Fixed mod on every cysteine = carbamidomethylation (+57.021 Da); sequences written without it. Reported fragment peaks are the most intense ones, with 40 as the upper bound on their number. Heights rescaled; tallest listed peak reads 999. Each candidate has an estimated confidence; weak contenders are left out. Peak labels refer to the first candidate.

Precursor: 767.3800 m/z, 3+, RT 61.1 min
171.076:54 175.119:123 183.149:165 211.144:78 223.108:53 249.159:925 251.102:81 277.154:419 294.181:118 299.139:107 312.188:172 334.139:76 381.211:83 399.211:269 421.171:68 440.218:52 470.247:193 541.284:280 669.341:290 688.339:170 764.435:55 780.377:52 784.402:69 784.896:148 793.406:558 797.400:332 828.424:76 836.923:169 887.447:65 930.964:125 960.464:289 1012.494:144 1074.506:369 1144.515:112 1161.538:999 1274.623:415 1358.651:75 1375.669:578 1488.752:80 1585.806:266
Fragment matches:
- 175.119: y1 +R
- 399.211: y3 +SH
- 470.247: y4 +A
- 541.284: y5 +A
- 669.341: y6 +Q
- 797.400: y7 +Q
- 960.464: y8 +Y
- 1074.506: y9 +N
- 1161.538: y10 +S
- 1274.623: y11 +L
- 1375.669: y12 +T
- 688.339: y12²⁺
- 1488.752: y13 +I
- 1585.806: y14 +P
- 793.406: y14²⁺
- 836.923: y15²⁺ +S
- 887.447: y16²⁺ +T
- 930.964: y17²⁺ +S
- 1012.494: y18²⁺ +Y
- 277.154: b2 +LY
- 440.218: b3 +Y
- 780.377: y7-NH3
- 1144.515: y10-NH3
- 1358.651: y12-NH3
- 784.402: y14-H2O²⁺
- 784.896: y14-NH3²⁺
- 249.159: a2
- 183.149: internal PI-CO
- 211.144: internal PI
- 223.108: internal YS-CO
- 251.102: internal YS
Putative peptide: LYYSTSPITLSNYQQAASHR
Probability: 99%
Other contenders: -
Mods: none; Formula: C102H154N28O33; Monoisotopic mass: 2299.1233 Da; Intensity explained: 91%; Backbone bonds with an ion: 17 of 19; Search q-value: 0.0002; Neutral mass: 2299.118 Da; Order taken from the database: L1-Y2, S18-H19

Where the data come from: Sample from Segatella baroniae B14. Cleaved with trypsin. Spectra were acquired by HCD fragmentation; the instrument was Q Exactive HF.